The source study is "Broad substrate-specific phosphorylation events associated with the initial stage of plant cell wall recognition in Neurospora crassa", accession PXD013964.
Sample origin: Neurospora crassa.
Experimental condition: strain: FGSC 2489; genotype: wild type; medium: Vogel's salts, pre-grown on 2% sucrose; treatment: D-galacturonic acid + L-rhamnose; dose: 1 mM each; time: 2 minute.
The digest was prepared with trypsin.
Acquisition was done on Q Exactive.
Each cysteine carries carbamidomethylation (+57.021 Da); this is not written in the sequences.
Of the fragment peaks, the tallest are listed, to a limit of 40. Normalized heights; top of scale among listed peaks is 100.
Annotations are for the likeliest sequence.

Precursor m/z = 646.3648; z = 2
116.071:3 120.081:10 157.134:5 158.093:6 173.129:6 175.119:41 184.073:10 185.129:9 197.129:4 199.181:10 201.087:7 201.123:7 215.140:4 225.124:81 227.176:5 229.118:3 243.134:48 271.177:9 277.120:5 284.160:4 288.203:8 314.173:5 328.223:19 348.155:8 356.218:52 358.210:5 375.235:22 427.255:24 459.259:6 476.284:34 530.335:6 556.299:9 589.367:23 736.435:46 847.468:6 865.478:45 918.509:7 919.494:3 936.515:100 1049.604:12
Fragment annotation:
- 175.119: y1
- 288.203: y2
- 375.235: y3
- 476.284: y4
- 589.367: y5
- 736.435: y6
- 865.478: y7
- 936.515: y8
- 1049.604: y9
- 243.134: b2
- 356.218: b3
- 427.255: b4
- 556.299: b5
- 158.093: y1-NH3
- 271.177: y2-NH3
- 358.210: y3-NH3
- 459.259: y4-NH3
- 847.468: y7-H2O
- 918.509: y8-H2O
- 919.494: y8-NH3
- 225.124: b2-H2O
- 215.140: a2
- 328.223: a3
- 157.134: internal IA-CO
- 173.129: internal SI-CO
- 185.129: internal IA
- 199.181: internal LI-CO
- 201.087: internal AE
- 201.123: internal SI
- 227.176: internal LI
- 277.120: internal EF
- 314.173: internal IAE
- 348.155: internal AEF
- 120.081: imm. F
First choice: [+42.0106]-SLIAEFLTSIR
Certainty: secure, 99%
Modified residues: acetylation on the N-terminus | Chemical formula: C59H98N14O18 | Theoretical neutral mass: 1290.7184 Da | Precursor mass error: -2.6 ppm | Explained intensity: 96% | Bond coverage: 9 of 10 | Measured neutral mass: 1290.715 Da